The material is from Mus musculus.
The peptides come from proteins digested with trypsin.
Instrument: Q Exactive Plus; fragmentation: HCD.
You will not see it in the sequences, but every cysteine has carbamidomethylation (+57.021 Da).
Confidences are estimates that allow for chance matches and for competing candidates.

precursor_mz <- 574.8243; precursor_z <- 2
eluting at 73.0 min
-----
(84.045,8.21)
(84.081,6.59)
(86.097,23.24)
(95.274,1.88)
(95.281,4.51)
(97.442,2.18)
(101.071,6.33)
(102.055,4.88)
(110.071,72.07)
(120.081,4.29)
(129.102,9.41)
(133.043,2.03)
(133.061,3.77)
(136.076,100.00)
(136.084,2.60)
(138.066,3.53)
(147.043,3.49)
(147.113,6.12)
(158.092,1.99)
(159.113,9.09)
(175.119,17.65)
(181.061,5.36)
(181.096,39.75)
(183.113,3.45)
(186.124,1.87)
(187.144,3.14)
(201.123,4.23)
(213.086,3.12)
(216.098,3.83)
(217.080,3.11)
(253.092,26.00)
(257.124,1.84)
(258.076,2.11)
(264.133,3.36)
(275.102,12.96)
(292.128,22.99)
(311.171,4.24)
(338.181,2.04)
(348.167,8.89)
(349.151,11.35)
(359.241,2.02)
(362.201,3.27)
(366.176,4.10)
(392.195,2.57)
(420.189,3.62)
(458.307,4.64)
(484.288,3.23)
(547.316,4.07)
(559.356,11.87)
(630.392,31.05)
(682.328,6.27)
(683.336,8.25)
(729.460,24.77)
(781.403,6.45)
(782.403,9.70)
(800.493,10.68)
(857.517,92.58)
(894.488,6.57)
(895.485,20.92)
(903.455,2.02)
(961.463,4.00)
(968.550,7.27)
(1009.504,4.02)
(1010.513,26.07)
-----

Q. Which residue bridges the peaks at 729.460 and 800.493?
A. Observed 71.033, residue mass 71.037, matched to alanine (A).

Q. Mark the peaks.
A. {"175.119": "y1", "359.241": "y3", "458.307": "y4", "559.356": "y5", "630.392": "y6", "729.460": "y7", "800.493": "y8", "857.517": "y9", "292.128": "b2", "349.151": "b3", "420.189": "b4", "158.092": "y1-NH3", "968.550": "y10-NH3", "484.288": "y10-H2O++", "275.102": "b2-NH3", "264.133": "a2", "392.195": "a4", "183.113": "TV-H2O internal", "201.123": "TV internal", "257.124": "QGA internal", "84.045": "immonium Q-NH3", "86.097": "immonium L/I", "101.071": "immonium Q", "136.076": "immonium Y"}

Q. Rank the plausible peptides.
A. YQGAVATVIAR (high)
Probably co-isolated: HDLVMNVYR (2+), giving b2 253.092, y2 338.181, b3 366.176, y5 682.328, y6 781.403, y7 894.488